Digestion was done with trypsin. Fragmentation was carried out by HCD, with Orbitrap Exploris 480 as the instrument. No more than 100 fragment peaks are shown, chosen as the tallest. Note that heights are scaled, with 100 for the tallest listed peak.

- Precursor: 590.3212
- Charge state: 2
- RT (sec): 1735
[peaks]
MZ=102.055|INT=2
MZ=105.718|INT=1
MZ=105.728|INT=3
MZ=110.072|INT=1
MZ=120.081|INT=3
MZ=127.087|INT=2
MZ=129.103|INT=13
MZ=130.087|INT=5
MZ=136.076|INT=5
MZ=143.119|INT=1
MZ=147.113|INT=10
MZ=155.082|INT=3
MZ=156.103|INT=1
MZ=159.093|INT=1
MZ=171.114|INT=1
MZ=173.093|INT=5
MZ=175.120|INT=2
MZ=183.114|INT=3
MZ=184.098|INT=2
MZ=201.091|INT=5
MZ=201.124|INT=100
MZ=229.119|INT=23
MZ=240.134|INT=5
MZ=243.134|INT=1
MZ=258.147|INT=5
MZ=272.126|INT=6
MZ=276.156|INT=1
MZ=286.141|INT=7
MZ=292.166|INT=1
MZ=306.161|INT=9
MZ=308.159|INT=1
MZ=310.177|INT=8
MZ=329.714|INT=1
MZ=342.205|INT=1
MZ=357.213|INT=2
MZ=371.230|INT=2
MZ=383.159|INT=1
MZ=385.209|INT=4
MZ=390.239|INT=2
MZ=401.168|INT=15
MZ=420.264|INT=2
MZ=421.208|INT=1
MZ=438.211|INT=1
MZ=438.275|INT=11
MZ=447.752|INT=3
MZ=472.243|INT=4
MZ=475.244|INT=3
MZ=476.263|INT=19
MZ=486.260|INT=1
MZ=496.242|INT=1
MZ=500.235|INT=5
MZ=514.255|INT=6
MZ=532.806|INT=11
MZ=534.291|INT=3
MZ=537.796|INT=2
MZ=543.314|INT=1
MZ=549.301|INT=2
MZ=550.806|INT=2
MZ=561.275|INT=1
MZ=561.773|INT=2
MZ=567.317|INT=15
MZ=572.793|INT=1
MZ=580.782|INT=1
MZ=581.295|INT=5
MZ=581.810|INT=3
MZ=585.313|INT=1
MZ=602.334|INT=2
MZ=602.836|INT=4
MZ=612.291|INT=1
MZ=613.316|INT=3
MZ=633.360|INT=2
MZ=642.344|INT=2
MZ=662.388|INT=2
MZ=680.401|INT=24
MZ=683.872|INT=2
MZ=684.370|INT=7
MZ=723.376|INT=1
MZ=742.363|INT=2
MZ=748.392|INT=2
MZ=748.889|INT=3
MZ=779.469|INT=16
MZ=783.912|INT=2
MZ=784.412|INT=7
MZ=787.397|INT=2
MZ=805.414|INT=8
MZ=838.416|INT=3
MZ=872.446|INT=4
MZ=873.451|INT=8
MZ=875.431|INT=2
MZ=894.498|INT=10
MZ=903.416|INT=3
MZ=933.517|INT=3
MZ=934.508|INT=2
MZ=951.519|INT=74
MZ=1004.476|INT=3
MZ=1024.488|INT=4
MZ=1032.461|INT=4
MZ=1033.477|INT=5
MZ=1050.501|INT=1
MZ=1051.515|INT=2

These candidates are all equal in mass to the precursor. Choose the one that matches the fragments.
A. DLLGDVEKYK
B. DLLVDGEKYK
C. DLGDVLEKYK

The answer is C.

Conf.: 0.99
Annotation: imm(E) at 102.055; y1-18 at 129.103; y1-17 at 130.087; imm(Y) at 136.076; internal LG-28 at 143.119; y1 at 147.113; internal LG at 171.114; a2 at 201.124; b2 at 229.119; internal LE at 243.134; a3 at 258.147; internal GDV at 272.126; b3 at 286.141; y2-18 at 292.166; y2 at 310.177; internal VLE at 342.205; internal LEK at 371.230; b4-18 at 383.159; internal LGDV at 385.209; y6^2 at 390.239; b4 at 401.168; y3-18 at 420.264; internal EKY at 421.208; y3 at 438.275; y7^2 at 447.752; a5 at 472.243; y8^2 at 476.263; b5 at 500.235; y9^2 at 532.806; internal LEKY at 534.291; y4-18 at 549.301; y4 at 567.317; prec-17^2 at 581.810; b6 at 613.316; y5-18 at 662.388; y5 at 680.401; b7 at 742.363; y6 at 779.469; y7 at 894.498; y8-18 at 933.517; y8 at 951.519